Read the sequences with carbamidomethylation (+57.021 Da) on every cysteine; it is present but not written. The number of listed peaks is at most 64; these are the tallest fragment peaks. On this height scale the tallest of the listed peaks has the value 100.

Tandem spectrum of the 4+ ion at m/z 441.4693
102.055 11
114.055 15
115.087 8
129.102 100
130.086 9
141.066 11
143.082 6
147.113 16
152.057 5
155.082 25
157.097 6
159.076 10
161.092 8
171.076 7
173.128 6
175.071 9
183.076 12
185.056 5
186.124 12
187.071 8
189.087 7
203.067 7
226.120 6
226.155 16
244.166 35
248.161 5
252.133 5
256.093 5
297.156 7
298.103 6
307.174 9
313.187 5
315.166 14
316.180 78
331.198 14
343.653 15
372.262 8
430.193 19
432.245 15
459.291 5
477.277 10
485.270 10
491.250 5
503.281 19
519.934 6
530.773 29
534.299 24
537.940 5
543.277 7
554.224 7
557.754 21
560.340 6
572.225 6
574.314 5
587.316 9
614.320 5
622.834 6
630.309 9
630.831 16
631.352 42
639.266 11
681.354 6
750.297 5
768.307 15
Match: QADSTSIGKEDPGSSRK (prob. 99%)
Elemental formula: C70H119N23O30
Error: -0.7 ppm
Matched intensity: 53%
Organism: Homo sapiens
Residues the ladder does not order: Q1-S4, G8-D11, S14-R16
Fragment matches: 129.102: y1-H2O, 316.180: y6++, 631.352: y6, 530.773: y10++, 534.299: y5, 557.754: b11-H2O++, 430.193: int GKED, 630.831: y12++, 147.113: y1, 315.166: int GKE, 183.076: b2-NH3, 102.055: imm E, 477.277: y4, 307.174: y6-H2O++, 130.086: y1-NH3, 587.316: y11++, 297.156: int GKE-H2O, 572.225: b6-H2O, 681.354: y13++, 298.103: b3-NH3, 614.320: y6-NH3

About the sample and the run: Derived from Homo sapiens. Recorded for this sample: material: brain; extract: sarkosyl-insoluble fraction; method: label-free LC-MS/MS, Q Exactive Plus. Enzyme used for proteolysis: trypsin. Which fragmentation method? HCD.